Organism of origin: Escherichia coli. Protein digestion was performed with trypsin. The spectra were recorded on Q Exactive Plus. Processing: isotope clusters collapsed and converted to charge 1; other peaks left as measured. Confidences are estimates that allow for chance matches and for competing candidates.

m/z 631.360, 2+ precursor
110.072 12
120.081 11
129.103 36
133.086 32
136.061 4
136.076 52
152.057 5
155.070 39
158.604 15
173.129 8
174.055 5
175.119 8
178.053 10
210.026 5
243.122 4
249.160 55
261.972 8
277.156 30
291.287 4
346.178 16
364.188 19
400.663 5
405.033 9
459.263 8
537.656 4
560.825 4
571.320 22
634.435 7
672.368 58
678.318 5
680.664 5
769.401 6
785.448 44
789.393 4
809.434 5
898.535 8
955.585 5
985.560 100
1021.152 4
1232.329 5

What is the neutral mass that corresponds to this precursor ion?
From (m/z − 1.00728) × 2 we get 1260.705 Da.

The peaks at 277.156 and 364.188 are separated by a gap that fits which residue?
The gap is 87.032, which matches serine (S), residue mass 87.032.

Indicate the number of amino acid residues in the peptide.
11 residues long.

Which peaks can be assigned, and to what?
175.119 y1 +R, 571.320 y5, 672.368 y6 +T, 785.448 y7 +L, 898.535 y8 +L, 985.560 y9 +S, 277.156 b2 +YL, 364.188 b3 +S, 346.178 b3-H2O, 459.263 b4-H2O, 249.160 a2, 136.076 immonium Y

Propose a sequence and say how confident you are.
  YLSLLTGELPR (confident)

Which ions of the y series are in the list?
y1, y5, y6, y7, y8 and y9.

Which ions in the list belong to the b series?
b2 and b3.

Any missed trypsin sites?
No.

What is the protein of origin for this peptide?
Protein YdcF (ydcF, P34209), residues 208 to 218.